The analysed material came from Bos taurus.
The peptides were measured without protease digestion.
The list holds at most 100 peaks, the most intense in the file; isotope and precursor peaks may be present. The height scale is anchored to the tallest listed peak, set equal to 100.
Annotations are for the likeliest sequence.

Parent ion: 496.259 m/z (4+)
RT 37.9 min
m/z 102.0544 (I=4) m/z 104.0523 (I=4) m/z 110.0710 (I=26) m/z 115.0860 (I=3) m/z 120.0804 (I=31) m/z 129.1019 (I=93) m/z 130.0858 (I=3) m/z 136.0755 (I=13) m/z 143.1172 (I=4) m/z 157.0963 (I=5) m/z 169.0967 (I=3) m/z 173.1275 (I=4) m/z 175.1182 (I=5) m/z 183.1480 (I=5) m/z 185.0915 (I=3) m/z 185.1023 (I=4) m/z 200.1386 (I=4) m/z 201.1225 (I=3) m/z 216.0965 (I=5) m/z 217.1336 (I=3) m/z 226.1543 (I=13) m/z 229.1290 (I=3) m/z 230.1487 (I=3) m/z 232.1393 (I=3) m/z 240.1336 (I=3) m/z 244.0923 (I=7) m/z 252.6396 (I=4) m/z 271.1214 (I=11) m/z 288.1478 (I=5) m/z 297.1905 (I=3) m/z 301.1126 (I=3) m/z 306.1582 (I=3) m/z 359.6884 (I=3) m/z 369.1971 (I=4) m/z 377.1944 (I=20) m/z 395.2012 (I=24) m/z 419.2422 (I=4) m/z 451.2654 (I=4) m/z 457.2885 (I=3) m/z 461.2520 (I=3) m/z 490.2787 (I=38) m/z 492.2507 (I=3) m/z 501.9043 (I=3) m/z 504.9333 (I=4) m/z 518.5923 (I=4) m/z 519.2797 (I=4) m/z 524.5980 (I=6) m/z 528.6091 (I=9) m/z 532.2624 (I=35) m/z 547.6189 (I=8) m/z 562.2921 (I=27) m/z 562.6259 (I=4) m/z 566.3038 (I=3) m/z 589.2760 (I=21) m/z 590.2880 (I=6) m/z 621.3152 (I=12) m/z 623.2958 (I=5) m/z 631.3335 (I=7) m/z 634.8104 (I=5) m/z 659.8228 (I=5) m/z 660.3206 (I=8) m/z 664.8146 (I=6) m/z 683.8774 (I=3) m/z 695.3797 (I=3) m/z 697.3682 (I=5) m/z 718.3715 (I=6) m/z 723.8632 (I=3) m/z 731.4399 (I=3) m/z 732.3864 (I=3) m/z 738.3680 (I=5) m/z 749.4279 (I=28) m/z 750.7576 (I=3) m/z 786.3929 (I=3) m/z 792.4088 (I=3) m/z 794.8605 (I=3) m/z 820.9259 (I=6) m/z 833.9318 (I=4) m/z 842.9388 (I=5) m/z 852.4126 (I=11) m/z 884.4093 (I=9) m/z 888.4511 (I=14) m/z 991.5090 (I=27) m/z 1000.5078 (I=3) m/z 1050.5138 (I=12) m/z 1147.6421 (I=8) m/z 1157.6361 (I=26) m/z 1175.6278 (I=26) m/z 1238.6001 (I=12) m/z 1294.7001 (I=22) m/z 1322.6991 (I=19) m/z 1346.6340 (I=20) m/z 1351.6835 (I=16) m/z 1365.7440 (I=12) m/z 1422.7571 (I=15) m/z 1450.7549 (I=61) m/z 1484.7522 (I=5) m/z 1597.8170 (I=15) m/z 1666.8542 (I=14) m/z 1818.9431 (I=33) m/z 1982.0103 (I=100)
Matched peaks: 104.0523 = imm. M, 110.0710 = imm. H, 120.0804 = imm. F, 136.0755 = imm. Y, 271.1214 = b2-NH3, 288.1478 = b2, 377.1944 = y3-H2O, 395.2012 = y3, 492.2507 = internal RSTF, 532.2624 = b4, 589.2760 = y5, 631.3335 = b5, 660.3206 = y6, 697.3682 = b12(2+), 991.5090 = prec(2+), 1147.6421 = a10, 1157.6361 = b10-H2O, 1175.6278 = b10, 1238.6001 = y11, 1294.7001 = a11, 1322.6991 = b11, 1351.6835 = y12, 1422.7571 = a13, 1450.7549 = b13, 1597.8170 = y14, 1982.0103 = prec
Assignment: MRPFVISRSTFAGHGRY [near certain, 99%]
Modified residues: none | Chemical formula: C89H136N28O22S | Matched intensity: 49% | Backbone bonds with an ion: 10 of 16 | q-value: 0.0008